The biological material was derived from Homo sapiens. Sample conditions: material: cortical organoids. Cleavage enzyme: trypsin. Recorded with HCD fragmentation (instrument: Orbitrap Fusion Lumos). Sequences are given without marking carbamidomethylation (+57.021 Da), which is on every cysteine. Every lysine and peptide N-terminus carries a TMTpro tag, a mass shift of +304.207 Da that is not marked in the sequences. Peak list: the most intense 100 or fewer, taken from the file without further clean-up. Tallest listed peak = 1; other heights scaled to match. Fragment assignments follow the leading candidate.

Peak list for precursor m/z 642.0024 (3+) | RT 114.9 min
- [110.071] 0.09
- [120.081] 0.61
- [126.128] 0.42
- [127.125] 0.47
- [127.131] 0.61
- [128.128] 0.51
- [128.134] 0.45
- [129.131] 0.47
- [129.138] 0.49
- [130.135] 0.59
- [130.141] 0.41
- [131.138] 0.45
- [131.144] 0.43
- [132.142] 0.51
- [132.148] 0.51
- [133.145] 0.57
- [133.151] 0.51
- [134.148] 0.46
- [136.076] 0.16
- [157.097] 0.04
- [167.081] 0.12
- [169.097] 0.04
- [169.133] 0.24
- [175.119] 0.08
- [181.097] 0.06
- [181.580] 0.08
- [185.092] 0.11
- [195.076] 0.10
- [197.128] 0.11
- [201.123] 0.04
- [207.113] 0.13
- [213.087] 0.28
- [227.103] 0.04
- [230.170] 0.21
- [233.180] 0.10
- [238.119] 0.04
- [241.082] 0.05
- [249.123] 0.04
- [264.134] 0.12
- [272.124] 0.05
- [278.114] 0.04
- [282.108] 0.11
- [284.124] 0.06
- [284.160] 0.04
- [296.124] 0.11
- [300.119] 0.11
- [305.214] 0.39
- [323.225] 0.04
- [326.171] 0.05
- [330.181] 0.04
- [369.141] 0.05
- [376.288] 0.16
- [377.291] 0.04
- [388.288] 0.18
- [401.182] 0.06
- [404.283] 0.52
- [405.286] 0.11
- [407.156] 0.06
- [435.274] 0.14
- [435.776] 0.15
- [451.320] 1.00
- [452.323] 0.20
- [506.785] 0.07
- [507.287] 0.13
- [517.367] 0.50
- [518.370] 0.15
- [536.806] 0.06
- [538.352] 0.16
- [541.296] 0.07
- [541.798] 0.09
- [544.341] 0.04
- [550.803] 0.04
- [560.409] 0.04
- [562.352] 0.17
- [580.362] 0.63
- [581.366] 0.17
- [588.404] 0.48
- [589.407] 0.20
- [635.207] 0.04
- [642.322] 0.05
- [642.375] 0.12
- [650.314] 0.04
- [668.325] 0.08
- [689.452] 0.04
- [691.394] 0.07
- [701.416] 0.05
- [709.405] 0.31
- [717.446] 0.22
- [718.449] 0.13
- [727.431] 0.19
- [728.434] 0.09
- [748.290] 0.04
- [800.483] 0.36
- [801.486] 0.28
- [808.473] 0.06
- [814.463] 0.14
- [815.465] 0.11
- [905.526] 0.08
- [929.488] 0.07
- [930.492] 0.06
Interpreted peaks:
120.081,imm(F)
126.128,tag reporter
127.125,tag reporter
127.131,tag reporter
128.128,tag reporter
128.134,tag reporter
129.131,tag reporter
129.138,tag reporter
130.135,tag reporter
130.141,tag reporter
131.138,tag reporter
131.144,tag reporter
132.142,tag reporter
132.148,tag reporter
133.145,tag reporter
133.151,tag reporter
134.148,tag reporter
185.092,int PD-CO
213.087,int PD
282.108,int PDS-H2O
300.119,int PDS
305.214,intact tag
376.288,a1
377.291,a1 isotope
404.283,b1
405.286,b1 isotope
451.320,y1
452.323,y1 isotope
517.367,b2
518.370,b2 isotope
560.409,a3
562.352,y2-H2O
580.362,y2
581.366,y2 isotope
588.404,b3
589.407,b3 isotope
689.452,a4
717.446,b4
718.449,b4 isotope
727.431,y3
728.434,y3 isotope
800.483,b5-H3PO4
801.486,b5-H3PO4 isotope
814.463,y4
815.465,y4 isotope
929.488,y5
930.492,y5 isotope
Top hit: VLAET[Phospho]PDSFEK, probability 0.99
Error: -1.8 ppm; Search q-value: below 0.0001; Protein match: Nuclear pore complex protein Nup88 (NUP88, Q99567); Location: 521-531; Protein's organism: Homo sapiens; Measured neutral mass: 1922.985 Da